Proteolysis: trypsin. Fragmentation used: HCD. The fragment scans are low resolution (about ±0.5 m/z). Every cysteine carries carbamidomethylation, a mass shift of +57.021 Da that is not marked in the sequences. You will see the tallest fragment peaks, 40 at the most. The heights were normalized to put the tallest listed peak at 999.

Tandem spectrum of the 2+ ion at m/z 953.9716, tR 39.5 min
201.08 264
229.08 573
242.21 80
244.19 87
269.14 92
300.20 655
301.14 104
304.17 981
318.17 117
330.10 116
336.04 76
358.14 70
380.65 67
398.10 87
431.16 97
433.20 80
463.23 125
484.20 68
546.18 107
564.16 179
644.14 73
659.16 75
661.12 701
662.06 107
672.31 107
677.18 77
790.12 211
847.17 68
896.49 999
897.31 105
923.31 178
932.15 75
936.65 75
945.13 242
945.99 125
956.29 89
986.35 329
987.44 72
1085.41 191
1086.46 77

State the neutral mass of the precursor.
From (m/z − 1.00728) × 2 we get 1905.929 Da.

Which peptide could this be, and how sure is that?
DLAYTLQVGREPMEER 99%

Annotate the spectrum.
201.08 a2+
229.08 b2+
300.20 b3+
304.17 y2+
433.20 y3+
463.23 b4+
546.18 b5-H2O+ or y4-H2O+
564.16 y4+ or b5+
644.14 y5-NH3+
659.16 b6-H2O+
661.12 y5+
662.06 y5+ isotope
672.31 y11++ or b12++
677.18 b6+
790.12 y6+
896.49 y15++
945.13 p-H2O++
986.35 y8-NH3+
987.44 y8-NH3+ isotope
1085.41 y9-NH3+
1086.46 y9-NH3+ isotope

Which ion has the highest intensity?
The peak at m/z 896.49 belongs to y15++, i.e. the last 15 residues (LAYTLQVGREPMEER), charge 2+.

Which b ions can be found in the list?
b2, b3, b4 and b6.

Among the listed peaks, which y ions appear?
y2, y3, y5, y6 and y15.

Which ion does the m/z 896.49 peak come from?
The m/z 896.49 peak is y15++, meaning the last 15 residues (LAYTLQVGREPMEER), charge 2+.